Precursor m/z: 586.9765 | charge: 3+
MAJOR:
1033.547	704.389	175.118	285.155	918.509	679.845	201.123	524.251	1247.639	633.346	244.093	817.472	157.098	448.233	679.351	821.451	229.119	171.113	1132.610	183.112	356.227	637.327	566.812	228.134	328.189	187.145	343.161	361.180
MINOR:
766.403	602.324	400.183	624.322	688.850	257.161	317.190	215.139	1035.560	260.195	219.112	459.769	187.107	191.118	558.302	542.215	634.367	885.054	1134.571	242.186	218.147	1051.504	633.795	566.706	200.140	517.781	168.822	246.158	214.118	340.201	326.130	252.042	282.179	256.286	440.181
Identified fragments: 175.118: y(1), 246.158: y(2), 317.190: y(3), 448.233: y(4), 633.346: y(5), 704.389: y(6), 817.472: y(7), 918.509: y(8), 459.769: y(8)^2, 1033.547: y(9), 1132.610: y(10), 566.812: y(10)^2, 1247.639: y(11), 624.322: y(11)^2, 766.403: y(14)^2, 228.134: b(3), 285.155: b(4), 558.302: y(10)-NH3^2, 679.351: y(12)-H2O^2, 679.845: y(12)-NH3^2, 200.140: a(3), 257.161: a(4), 157.098: internal GV, 187.145: internal TL-CO, 214.118: internal GVG, 215.139: internal TL, 244.093: internal QD, 343.161: internal VQD, 400.183: internal GVQD
First choice: AGVGVQDVDTLAK[Carbamidomethyl]MAAR [90%]
PTMs: carbamidomethylation on K13 | Formula: C73H127N23O25S | Monoisotopic mass: 1757.9094 Da | Explained intensity: 60% | Bond coverage: 13 of 16 | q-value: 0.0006 | Residues the ladder does not order: A1-V3, V5-Q6

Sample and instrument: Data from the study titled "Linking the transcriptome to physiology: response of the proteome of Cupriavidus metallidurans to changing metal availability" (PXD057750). organism=Cupriavidus metallidurans CH34. Conditions of this sample: medium: Tris-buffered mineral salt medium with sodium gluconate. Enzymatic digestion was performed using trypsin. The measurements used Orbitrap Exploris 480 as the mass spectrometer and HCD for fragmentation.